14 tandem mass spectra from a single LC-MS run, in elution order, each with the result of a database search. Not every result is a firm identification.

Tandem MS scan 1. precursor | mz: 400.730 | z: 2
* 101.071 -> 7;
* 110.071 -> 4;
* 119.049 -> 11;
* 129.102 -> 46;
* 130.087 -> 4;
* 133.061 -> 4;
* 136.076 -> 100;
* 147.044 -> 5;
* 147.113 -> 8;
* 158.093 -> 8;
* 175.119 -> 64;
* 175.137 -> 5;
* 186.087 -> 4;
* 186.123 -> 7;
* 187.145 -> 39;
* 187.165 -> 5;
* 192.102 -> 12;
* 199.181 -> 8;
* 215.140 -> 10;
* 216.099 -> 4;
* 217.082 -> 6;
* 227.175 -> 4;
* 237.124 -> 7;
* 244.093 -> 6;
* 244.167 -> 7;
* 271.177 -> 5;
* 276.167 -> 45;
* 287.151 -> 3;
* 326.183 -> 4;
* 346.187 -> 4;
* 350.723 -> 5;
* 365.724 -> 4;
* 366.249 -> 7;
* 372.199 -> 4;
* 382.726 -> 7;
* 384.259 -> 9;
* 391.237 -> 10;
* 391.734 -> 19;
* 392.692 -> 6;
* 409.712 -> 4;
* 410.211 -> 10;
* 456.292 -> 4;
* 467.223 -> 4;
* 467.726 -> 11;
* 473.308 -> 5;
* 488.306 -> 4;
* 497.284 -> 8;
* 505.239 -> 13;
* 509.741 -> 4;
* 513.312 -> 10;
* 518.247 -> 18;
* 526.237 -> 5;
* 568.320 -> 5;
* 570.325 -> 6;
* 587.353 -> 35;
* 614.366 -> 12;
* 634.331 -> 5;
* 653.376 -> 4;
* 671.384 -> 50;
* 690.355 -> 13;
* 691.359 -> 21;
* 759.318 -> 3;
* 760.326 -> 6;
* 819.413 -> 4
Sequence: no confident match

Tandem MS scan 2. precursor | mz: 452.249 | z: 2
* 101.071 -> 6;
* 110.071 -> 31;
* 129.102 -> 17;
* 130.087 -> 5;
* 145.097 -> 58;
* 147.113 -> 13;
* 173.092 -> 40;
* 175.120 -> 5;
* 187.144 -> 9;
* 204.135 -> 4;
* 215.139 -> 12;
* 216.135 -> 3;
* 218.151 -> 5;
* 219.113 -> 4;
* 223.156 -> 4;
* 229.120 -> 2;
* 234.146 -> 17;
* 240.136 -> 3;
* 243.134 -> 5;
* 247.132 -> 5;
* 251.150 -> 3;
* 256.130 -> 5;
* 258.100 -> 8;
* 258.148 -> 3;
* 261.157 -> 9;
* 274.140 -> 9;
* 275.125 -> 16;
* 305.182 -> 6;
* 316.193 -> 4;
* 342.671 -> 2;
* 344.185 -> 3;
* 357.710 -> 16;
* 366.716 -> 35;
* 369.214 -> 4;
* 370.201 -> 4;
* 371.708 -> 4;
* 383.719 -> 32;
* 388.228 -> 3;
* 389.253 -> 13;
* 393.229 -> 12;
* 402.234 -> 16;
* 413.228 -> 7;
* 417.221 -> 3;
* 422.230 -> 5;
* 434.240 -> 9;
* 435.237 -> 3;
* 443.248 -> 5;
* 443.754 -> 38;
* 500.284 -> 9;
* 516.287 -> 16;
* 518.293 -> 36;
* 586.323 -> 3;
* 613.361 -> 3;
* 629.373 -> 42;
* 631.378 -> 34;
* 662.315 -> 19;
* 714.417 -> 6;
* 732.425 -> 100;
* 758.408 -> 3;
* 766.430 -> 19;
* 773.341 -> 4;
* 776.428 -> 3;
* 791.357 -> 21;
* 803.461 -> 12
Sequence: HHLQGGVR [0.80]; or none of these [0.20]
Peaks accounted for:
- y6, 629.373
- y7++, 383.719
- Imm-H, 110.071
- y7, 766.430
- y5, 516.287
- b2, 275.125
- Imm-Q, 101.071
- precursor-H2O++, 443.248
- a2, 247.132
- y1, 175.120
- b3-H2O, 370.201
- y4, 388.228
Further peaks fit a co-eluting peptide: TATIEKGGK (2+, m/z 452.76): y1 147.113, b2 173.092, y2 204.135, y3 261.157, b3 274.140, y4 389.253, y5 518.293, y6 631.378, y7 732.425, b8 758.408, y8 803.461

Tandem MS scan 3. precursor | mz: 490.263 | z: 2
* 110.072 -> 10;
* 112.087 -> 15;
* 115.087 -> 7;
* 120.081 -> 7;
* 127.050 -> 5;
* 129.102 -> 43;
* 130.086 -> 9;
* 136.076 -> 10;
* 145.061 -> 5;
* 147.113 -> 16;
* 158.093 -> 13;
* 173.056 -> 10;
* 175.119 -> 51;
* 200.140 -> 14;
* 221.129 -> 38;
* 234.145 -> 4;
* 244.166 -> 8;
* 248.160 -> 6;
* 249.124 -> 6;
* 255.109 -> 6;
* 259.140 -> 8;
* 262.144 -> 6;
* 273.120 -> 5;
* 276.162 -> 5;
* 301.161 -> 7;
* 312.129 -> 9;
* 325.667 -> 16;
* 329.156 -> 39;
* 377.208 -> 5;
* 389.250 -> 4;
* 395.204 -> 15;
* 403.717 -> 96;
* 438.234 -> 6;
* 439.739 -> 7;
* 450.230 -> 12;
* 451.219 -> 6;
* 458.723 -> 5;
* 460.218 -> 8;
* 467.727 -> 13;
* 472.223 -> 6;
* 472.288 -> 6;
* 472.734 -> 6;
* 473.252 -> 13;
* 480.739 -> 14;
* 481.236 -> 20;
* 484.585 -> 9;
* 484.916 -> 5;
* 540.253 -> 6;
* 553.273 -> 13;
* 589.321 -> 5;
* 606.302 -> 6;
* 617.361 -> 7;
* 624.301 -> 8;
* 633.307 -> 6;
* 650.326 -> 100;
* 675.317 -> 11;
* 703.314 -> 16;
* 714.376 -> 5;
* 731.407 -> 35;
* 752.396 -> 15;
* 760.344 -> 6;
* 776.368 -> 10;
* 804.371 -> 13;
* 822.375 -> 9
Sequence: TFNEVNKK [0.80]; or none of these [0.20]
Peaks accounted for:
- y1-H2O, 129.102
- a2, 221.129
- y6, 731.407
- y1, 147.113
- y1-NH3, 130.086
- y7++, 439.739
- Imm-F, 120.081
- y5, 617.361
- b2, 249.124
- y6-NH3, 714.376
- y3, 389.250

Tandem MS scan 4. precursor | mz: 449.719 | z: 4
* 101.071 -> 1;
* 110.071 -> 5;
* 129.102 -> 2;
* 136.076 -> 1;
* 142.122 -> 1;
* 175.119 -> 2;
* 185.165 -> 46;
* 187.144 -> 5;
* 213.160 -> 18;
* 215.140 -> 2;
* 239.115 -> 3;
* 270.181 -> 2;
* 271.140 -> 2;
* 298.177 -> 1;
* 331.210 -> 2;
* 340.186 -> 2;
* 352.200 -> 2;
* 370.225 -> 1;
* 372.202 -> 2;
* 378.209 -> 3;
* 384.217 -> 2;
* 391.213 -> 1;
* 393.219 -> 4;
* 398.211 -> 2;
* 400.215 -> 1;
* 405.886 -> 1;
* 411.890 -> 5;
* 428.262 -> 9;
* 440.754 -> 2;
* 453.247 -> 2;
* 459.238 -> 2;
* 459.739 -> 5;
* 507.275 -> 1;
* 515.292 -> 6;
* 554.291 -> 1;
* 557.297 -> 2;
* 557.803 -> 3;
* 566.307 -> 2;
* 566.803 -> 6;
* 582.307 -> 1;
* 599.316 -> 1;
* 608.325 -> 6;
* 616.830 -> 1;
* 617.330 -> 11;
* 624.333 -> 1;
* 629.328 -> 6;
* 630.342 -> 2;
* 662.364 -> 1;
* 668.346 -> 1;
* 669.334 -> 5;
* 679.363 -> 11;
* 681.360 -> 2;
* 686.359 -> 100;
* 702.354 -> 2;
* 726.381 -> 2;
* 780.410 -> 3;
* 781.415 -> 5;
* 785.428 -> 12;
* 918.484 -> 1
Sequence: unknown
Several fragments fit a peptide of similar m/z: LVGNSPGVR (2+, m/z 449.76): y1 175.119, b2 213.160, b3 270.181, y3 331.210, y4 428.262, y5 515.292, y7 686.359, y8 785.428

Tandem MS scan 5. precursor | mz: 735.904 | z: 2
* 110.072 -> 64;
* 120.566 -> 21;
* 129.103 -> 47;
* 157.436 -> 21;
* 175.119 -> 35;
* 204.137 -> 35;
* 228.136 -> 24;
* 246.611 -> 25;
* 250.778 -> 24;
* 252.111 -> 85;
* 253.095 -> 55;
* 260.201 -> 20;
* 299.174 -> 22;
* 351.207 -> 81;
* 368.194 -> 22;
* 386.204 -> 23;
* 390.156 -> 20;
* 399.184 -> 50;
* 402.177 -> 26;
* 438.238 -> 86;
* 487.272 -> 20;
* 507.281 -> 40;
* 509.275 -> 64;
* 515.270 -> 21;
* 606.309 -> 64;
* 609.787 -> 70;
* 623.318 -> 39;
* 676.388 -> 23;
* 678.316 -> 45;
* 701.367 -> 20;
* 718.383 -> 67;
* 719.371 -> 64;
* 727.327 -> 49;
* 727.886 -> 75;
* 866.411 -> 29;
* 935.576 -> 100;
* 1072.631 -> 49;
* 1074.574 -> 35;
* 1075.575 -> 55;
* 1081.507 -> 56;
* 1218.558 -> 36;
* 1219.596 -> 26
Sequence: NHFHPLTVQHIK [0.65]; or none of these [0.35]
Peaks accounted for:
- y8, 935.576
- b2, 252.111
- Imm-H, 110.072
- b10++, 606.309
- b3, 399.184
- y9, 1072.631
- y1-H2O, 129.103
- b9, 1074.574
- y2, 260.201

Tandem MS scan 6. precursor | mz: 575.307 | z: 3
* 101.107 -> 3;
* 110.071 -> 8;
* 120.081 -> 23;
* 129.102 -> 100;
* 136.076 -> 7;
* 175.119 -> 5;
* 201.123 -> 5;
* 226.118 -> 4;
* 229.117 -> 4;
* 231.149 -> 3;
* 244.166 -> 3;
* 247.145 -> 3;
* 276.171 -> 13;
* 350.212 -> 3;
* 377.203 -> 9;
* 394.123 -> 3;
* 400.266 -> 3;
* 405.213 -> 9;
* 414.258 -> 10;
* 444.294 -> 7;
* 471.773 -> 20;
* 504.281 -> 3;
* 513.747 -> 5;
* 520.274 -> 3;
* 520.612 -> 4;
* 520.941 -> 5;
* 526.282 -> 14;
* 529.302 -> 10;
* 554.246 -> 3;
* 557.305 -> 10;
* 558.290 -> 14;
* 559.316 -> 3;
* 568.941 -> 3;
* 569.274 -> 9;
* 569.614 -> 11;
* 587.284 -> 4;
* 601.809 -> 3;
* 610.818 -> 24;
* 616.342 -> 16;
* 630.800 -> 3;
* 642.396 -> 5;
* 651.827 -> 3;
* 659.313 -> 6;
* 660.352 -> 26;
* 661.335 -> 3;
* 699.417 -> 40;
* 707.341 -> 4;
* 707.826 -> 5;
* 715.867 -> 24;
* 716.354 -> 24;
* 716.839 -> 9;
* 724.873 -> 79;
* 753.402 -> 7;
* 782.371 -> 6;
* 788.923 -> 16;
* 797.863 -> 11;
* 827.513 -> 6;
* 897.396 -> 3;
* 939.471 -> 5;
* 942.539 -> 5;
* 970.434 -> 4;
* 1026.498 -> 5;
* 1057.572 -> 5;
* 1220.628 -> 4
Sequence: no confident match
Several fragments fit a peptide of similar m/z: KYNGSFSGEHGDGIVR (3+, m/z 574.95): y1 175.119, y4 444.294, y5 559.316, y6 616.342, y7 753.402, y9 939.471, y10 1026.498

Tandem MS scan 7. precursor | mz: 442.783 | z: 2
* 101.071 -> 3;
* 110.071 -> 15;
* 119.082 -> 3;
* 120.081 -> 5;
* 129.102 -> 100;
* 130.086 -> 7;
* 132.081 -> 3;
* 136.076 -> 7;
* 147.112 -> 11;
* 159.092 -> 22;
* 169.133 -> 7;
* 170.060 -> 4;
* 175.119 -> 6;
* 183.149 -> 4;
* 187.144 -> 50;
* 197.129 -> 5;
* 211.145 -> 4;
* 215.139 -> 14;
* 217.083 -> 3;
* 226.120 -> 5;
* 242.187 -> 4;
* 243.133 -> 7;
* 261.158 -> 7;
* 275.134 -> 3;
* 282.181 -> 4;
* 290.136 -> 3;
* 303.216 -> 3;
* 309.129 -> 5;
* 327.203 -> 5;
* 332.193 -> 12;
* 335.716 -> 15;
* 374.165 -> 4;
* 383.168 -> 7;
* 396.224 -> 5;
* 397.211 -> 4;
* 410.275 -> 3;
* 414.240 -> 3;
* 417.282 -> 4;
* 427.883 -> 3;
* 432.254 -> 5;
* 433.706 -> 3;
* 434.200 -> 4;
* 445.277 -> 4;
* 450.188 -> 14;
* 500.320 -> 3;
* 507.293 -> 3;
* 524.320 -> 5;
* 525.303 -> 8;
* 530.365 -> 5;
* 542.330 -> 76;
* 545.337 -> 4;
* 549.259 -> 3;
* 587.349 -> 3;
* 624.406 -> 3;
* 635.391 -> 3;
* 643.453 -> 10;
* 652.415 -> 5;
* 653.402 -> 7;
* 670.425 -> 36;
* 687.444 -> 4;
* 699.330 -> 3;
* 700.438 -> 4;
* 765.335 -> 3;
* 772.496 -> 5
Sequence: no reliable match

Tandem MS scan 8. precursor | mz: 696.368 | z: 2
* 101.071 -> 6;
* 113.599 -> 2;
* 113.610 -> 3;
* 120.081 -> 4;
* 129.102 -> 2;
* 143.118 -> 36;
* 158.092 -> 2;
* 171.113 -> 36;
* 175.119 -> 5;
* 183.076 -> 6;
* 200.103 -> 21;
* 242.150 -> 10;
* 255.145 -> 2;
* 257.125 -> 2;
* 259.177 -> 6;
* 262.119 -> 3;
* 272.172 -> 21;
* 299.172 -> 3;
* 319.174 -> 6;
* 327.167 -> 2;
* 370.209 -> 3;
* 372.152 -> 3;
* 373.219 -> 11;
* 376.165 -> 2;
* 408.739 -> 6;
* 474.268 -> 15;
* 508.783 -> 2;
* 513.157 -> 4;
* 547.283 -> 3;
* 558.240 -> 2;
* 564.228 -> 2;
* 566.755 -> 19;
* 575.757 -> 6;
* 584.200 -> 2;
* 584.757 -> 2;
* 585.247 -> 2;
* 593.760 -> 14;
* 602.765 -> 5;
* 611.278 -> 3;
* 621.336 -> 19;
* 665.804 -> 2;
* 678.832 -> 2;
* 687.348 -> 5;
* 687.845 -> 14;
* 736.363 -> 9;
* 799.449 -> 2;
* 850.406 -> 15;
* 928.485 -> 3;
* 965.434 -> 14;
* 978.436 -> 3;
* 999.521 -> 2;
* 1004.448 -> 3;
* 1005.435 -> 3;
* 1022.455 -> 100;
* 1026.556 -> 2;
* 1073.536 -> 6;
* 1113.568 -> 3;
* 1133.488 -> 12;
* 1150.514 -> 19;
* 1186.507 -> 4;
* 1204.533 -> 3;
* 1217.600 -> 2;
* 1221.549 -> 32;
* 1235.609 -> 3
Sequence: unidentified
Several fragments fit a peptide of similar m/z: AVAQGDNDFTTPR (2+, m/z 696.33): b2 171.113, y1 175.119, b3 242.150, y2 272.172, b4 370.209, y3 373.219, y4 474.268, y5 621.336, y6 736.363, y7 850.406, y8 965.434, y9 1022.455, y10 1150.514, y11 1221.549

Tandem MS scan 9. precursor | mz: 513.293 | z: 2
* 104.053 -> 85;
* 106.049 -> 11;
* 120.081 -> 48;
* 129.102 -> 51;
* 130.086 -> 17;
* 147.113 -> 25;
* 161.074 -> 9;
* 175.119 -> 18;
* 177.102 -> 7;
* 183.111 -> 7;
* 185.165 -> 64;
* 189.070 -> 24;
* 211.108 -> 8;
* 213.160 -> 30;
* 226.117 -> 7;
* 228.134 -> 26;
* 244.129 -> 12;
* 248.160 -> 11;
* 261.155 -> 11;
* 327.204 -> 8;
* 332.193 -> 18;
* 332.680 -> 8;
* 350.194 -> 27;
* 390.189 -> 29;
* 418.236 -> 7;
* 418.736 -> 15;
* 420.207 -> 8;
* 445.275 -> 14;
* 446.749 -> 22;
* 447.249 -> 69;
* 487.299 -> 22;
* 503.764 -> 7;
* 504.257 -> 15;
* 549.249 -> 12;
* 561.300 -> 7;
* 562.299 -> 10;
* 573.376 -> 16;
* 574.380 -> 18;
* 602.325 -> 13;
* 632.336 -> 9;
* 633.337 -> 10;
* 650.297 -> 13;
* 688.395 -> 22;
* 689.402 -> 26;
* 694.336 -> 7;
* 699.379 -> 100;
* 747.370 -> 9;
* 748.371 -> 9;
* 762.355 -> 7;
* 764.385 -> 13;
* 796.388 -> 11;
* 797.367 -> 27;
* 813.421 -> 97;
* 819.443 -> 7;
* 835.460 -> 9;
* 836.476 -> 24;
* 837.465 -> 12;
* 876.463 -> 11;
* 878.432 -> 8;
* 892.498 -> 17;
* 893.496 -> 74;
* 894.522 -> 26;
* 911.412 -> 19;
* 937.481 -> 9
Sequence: unidentified
Several fragments fit a peptide of similar m/z: INFTEGDTK (2+, m/z 512.75): y1 147.113, b2 228.134, y2 248.160, y4 420.207, y5 549.249, y6 650.297, y7 797.367, y8 911.412

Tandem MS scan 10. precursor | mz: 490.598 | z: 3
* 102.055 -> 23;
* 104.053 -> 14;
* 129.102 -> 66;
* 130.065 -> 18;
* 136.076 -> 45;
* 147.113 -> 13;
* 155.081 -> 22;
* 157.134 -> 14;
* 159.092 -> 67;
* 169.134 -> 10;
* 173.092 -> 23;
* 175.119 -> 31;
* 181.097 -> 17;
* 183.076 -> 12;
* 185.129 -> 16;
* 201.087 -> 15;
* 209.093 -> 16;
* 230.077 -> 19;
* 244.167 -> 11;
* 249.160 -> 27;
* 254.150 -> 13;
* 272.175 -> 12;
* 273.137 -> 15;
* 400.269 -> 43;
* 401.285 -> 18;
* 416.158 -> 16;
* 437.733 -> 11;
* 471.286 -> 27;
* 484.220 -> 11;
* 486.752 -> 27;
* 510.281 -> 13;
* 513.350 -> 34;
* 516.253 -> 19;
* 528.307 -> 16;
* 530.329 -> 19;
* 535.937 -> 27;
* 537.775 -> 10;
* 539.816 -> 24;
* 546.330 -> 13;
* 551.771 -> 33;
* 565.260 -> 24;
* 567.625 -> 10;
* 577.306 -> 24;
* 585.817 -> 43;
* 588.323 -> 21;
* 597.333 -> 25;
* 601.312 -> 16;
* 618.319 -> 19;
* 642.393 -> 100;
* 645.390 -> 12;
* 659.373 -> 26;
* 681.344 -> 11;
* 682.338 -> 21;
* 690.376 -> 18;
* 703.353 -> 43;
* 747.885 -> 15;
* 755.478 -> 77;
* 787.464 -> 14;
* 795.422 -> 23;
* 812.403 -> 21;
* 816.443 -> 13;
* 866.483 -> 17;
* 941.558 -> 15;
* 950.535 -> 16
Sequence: no peptide assigned
Several fragments fit a peptide of similar m/z: QPIEDWDKYKEELIR (4+, m/z 491.26): y1 175.119, y3 401.285, y4 530.329, y5 659.373, y6 787.464, y7 950.535

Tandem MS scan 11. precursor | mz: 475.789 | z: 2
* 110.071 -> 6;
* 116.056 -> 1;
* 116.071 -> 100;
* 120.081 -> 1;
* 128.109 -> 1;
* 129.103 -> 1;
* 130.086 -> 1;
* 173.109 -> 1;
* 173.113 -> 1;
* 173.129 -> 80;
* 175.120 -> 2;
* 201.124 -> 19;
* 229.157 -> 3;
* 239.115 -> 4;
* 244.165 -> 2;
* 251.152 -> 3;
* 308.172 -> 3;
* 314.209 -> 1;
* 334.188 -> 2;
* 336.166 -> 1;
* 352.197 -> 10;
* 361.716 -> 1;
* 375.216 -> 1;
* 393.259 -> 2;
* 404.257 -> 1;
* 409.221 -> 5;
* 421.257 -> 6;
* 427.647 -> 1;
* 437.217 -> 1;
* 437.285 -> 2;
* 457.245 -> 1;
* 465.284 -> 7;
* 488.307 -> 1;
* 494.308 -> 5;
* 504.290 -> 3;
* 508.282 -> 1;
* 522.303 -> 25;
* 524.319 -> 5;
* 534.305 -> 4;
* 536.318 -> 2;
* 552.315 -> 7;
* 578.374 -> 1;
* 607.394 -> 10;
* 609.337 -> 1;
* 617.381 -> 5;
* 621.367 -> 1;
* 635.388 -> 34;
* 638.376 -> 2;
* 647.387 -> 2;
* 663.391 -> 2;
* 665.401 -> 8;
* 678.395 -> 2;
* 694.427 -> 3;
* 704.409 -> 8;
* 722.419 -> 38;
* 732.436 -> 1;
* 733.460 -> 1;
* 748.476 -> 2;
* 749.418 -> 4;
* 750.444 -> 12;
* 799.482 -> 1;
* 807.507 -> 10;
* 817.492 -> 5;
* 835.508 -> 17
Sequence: none found

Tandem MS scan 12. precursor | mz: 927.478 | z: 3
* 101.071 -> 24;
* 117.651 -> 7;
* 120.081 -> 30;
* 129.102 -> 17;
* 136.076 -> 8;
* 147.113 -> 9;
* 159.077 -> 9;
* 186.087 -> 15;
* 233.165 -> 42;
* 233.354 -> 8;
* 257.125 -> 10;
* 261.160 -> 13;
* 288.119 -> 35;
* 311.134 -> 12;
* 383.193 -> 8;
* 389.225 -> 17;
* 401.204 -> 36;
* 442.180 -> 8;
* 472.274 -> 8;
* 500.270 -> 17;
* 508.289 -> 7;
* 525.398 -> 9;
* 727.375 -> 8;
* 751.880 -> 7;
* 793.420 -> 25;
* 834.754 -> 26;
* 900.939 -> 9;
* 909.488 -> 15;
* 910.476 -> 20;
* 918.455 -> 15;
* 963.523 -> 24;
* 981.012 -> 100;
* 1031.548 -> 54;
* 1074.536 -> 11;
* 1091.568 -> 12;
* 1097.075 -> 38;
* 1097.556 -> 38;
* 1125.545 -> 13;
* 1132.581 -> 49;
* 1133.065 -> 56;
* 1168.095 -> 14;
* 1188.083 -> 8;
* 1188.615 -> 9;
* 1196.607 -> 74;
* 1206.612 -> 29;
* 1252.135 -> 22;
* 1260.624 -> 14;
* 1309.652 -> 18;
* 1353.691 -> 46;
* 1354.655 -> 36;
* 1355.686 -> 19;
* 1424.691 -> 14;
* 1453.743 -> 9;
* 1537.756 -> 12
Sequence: unidentified

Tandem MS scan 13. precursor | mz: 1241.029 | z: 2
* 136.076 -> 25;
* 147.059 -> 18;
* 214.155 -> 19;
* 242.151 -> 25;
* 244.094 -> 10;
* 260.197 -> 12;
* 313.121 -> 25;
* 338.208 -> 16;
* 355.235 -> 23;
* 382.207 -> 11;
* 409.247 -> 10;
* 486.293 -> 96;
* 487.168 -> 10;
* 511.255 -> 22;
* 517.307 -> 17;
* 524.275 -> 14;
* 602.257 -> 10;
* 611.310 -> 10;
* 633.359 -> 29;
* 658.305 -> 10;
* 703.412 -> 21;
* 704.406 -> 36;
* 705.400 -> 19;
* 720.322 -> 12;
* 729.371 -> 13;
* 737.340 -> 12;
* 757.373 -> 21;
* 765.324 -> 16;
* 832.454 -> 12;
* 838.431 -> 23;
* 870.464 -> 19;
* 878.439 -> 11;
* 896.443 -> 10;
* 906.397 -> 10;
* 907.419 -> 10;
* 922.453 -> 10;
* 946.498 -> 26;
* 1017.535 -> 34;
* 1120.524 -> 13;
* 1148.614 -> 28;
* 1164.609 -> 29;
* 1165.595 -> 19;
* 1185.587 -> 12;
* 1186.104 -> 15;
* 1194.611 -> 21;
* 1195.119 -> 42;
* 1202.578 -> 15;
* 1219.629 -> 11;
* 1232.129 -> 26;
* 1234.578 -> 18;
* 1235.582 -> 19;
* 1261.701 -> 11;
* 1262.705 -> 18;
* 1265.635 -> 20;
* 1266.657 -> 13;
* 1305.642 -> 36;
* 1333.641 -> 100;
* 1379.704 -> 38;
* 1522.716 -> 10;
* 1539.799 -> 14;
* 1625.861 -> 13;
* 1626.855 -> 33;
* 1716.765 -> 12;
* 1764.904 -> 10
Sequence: no confident match
Several fragments fit a peptide of similar m/z: QLLADSNISNYITETIAFPEIK (2+, m/z 1240.65): b2 242.151, y2 260.197, b3 355.235, y4 486.293, y5 633.359, y10 1148.614, y11 1261.701

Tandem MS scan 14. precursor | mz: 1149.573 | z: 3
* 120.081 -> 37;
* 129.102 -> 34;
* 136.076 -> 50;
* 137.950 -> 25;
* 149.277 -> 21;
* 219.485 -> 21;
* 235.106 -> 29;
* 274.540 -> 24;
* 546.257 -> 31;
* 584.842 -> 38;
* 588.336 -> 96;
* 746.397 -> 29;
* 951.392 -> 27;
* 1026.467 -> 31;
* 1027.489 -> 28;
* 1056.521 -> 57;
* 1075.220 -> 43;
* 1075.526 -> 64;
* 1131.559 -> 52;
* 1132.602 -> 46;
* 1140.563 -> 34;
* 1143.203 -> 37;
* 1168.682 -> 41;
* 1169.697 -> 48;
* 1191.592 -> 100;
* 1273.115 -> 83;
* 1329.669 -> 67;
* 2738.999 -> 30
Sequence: none found

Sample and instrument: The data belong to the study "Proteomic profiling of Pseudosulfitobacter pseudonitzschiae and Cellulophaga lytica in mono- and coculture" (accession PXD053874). The study's record names Cellulophaga lytica and Pseudosulfitobacter pseudonitzschiae. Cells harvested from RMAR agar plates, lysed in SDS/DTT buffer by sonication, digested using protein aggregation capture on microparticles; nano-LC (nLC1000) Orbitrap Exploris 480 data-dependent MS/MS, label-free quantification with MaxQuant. Conditions of this sample: material: cells from agar colonies; medium: RMAR agar (1.2% agar). Cleavage enzyme: trypsin. Spectra were recorded on Orbitrap Exploris 480 using HCD fragmentation.